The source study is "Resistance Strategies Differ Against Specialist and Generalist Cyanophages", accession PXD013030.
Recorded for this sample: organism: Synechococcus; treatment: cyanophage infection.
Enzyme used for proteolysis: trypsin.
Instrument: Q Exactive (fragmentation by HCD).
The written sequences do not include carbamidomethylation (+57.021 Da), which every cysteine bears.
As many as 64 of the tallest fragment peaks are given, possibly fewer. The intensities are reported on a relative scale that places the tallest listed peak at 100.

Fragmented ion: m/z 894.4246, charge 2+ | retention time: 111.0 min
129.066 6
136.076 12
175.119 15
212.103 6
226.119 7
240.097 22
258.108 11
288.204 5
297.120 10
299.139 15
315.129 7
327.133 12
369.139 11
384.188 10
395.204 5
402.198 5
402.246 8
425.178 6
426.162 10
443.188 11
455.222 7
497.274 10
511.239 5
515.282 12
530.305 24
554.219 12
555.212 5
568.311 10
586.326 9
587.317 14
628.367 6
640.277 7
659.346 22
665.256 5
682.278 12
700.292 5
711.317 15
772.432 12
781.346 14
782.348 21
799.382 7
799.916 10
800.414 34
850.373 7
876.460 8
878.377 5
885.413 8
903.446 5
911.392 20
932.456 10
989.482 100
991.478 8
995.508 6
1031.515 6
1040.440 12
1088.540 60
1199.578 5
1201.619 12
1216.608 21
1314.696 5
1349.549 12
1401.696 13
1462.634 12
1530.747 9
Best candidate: EQEGQQVGCIEGANLR 99%
Calculated mass: 1786.8268 Da
Precursor error: +4.4 ppm
Matched intensity: 54%
Cleavages seen: 12 of 15
Precursor neutral mass: 1786.835 Da
Specificity: one end was not made by the enzyme
Fragment matches: 175.119: y1 | 288.204: y2 | 402.246: y3 | 530.305: y5 | 659.346: y6 | 772.432: y7 | 932.456: y8 | 989.482: y9 | 1088.540: y10 | 1216.608: y11 | 1401.696: y13 | 1530.747: y14 | 258.108: b2 | 700.292: b6 | 1199.578: y11-NH3 | 240.097: b2-H2O | 369.139: b3-H2O | 426.162: b4-H2O | 554.219: b5-H2O | 682.278: b6-H2O | 781.346: b7-H2O | 885.413: p-H2O++ | 129.066: int. GA | 297.120: int. QEG-H2O | 315.129: int. QEG | 443.188: int. QEGQ